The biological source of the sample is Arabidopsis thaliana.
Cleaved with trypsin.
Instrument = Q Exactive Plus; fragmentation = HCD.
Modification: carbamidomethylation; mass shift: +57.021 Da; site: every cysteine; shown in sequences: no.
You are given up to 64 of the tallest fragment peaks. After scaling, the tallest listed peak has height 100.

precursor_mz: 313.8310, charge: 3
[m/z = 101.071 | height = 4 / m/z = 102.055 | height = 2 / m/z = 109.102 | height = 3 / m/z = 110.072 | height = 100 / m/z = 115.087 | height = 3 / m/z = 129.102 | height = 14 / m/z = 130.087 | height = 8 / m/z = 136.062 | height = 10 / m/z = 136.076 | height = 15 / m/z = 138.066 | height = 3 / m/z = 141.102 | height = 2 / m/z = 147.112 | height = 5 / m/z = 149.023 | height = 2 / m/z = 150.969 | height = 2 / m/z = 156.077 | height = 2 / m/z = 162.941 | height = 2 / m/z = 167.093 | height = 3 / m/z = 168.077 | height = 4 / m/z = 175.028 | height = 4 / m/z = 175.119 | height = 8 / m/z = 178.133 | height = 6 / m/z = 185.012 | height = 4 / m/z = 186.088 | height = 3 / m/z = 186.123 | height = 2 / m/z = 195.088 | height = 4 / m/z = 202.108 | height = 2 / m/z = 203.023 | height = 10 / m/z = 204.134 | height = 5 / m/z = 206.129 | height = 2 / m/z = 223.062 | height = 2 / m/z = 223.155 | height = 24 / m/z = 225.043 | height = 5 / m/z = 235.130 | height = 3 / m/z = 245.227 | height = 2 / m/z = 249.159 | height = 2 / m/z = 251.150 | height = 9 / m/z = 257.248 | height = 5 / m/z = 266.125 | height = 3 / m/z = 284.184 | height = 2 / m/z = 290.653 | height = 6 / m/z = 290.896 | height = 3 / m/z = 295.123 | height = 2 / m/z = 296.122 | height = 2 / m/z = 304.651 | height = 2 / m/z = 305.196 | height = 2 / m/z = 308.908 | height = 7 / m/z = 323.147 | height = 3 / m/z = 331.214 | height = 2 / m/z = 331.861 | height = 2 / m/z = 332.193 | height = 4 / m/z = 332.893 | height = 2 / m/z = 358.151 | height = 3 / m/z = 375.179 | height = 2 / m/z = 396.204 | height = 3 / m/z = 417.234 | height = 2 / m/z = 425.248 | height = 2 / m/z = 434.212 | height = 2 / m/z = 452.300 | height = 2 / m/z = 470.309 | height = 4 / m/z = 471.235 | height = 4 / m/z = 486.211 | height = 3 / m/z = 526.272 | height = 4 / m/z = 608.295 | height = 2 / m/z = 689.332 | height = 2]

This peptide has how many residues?
8 residues long.

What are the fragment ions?
147.11 y_1+ +K
204.13 y_2+ +G
332.19 y_3+ +Q
235.13 y_4++ +H
526.27 y_5+ +G
689.33 y_6+ +Y
251.15 b_2+ +HI
471.24 b_4+ +YG
608.30 b_5+ +H
304.65 b_5++
129.10 y_1-H2O+
130.09 y_1-NH3+
186.12 y_2-H2O+
396.20 b_3-H2O+
223.16 a_2+
167.09 int. GH-CO
186.09 int. QG
195.09 int. GH
266.13 int. HQ
323.15 int. GHQ
358.15 int. YGH
486.21 int. YGHQ
101.07 imm Q
110.07 imm H
136.08 imm Y

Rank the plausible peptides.
HIYGHQGK, probability 0.99

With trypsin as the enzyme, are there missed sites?
Missed sites: 0.

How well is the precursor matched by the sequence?
A theoretical m/z of 313.8314 puts the error at -1.1 ppm.

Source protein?
Nicalin (At3g44330, A0A654FDL4), residues 427 to 434 (shared; other genes: 3).

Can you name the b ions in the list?
b2, b4 and b5.